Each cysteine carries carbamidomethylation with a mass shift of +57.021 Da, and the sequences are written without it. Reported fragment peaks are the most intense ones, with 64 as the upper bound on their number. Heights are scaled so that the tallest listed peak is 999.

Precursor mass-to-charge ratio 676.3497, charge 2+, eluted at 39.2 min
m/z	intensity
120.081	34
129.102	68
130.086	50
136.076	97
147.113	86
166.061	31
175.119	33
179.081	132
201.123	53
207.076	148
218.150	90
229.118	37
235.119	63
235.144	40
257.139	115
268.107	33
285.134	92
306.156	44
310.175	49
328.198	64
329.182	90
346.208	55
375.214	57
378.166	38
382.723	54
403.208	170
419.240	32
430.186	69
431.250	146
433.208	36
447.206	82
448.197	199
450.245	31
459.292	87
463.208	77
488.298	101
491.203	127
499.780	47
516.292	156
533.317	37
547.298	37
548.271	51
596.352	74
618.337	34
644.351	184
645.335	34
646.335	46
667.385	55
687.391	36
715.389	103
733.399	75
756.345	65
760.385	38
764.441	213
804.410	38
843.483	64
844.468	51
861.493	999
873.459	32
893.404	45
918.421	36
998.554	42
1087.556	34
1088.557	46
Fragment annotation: 147.113 [y1] | 218.150 [y2] | 346.208 [y3] | 459.292 [y4] | 596.352 [y5] | 667.385 [y6] | 764.441 [y7] | 382.723 [y7 2+] | 861.493 [y8] | 431.250 [y8 2+] | 998.554 [y9] | 499.780 [y9 2+] | 207.076 [b1] | 491.203 [b3] | 756.345 [b6] | 893.404 [b7] | 447.206 [b7 2+] | 129.102 [y1-H2O] | 130.086 [y1-NH3] | 201.123 [y2-NH3] | 328.198 [y3-H2O] | 329.182 [y3-NH3] | 844.468 [y8-NH3] | 179.081 [a1] | 463.208 [a3] | 235.119 [internal HP] | 257.139 [internal FH-CO] | 285.134 [internal FH] | 306.156 [internal PAH] | 403.208 [internal HPPA] | 419.240 [internal PAHL] | 450.245 [internal AHLQ] | 516.292 [internal PPAHL] | 547.298 [internal PAHLQ] | 618.337 [internal PAHLQA] | 644.351 [internal PPAHLQ] | 120.081 [Imm-F] | 136.076 [Imm-Y]
Suggested sequence: [+43.0058]-YFHPPAHLQAK
Match probability: 0.99
Monoisotopic mass: 1350.6833 Da
Explained intensity: 75%
Bond coverage: 10 of 10
Precursor neutral mass: 1350.685 Da
Residues the ladder does not order: none

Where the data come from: Sample organism: Homo sapiens. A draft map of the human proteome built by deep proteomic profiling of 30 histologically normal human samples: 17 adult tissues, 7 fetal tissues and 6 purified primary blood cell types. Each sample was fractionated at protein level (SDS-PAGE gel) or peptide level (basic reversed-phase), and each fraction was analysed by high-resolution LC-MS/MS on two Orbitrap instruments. Conditions of this sample: clinical group: histologically normal; time: adult; material: CD4+ T cells; extract: basic reversed-phase peptide fractionation; method: basic reversed-phase fractionation, LTQ Orbitrap Elite; fraction: 24. The proteins underwent trypsin digestion. Precursors were fragmented using HCD.